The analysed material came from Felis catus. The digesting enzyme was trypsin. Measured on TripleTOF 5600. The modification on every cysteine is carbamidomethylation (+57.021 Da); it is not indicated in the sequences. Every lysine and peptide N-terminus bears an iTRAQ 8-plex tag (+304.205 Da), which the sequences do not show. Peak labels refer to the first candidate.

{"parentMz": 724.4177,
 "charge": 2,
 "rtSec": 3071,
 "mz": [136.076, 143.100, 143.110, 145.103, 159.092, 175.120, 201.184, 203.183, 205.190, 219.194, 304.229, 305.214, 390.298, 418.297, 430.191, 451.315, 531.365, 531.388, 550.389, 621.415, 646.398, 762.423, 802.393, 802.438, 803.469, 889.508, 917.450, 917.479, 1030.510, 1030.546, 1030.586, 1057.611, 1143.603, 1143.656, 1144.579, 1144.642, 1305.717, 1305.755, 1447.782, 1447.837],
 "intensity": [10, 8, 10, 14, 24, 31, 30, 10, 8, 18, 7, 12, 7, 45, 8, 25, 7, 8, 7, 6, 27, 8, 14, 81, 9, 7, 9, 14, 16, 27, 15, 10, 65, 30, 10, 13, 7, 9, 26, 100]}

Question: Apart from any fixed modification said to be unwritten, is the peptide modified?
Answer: The answer is no.

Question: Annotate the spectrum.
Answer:
mz,ion
175.120,y1 +R
802.438,y6
917.450,y7 +D
1030.546,y8 +L
418.297,b1 +L
531.388,b2 +L
646.398,b3 +D
889.508,b5 +GW
390.298,a1
1447.837,precursor
159.092,immonium W
305.214,intact tag

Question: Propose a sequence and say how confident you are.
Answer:
1. LLDGWWVVR (confidence 0.99)

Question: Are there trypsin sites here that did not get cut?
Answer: No missed cleavages.

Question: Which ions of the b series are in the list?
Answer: b1, b2, b3 and b5.